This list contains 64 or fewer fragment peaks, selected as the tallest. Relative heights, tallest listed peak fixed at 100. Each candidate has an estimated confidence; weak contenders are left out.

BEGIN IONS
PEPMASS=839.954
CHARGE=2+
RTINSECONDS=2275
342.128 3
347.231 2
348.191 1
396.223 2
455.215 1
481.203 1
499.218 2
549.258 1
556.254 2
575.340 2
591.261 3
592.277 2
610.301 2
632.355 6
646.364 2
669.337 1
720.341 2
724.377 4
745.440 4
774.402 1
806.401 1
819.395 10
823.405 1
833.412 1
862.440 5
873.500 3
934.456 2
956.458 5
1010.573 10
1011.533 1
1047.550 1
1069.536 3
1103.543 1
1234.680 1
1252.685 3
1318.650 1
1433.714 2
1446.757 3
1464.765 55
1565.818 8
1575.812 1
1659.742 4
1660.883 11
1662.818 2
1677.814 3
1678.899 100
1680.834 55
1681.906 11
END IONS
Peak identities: y3+ +TVK (347.23) | y5+ +LD (575.34) | y6+ +G (632.36) | y7+ +L (745.44) | y8+ +Q (873.50) | y9+ +H (1010.57) | y11+ +EI (1252.69) | y13+ +PD (1464.77) | y14+ +T (1565.82) | b5+ (556.25) | b6+ +I (669.34) | b7+ +H (806.40) | b8+ +Q (934.46) | b9+ +L (1047.55) | b13+ (1433.71) | y11-H2O+ (1234.68) | y13-H2O+ (1446.76) | y13-NH3++ (724.38) | y14-H2O++ (774.40) | parent+ (1678.90) | int PDE (342.13) | int PDEI (455.22)
Top candidate: LTPDEIHQLGLDTVK
Match confidence: 0.99
Alternative assignments: n/a
Modifications: none
Calculated mass: 1677.8938 Da
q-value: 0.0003
Protein: Conserved hypothetical cytosolic protein (CCNA_01139, A0A0H3C6K4)
Position in protein: 297-311
Organism: Caulobacter vibrioides
Precursor neutral mass: 1677.893 Da
Specificity: one end was not made by the enzyme

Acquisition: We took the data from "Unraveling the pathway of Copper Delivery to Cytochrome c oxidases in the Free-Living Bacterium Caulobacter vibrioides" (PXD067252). Sample organism: Caulobacter vibrioides NA1000. Experimental condition: strain: NA1000; material: whole cells. Proteins were cut into peptides with trypsin. Measured on timsTOF Pro.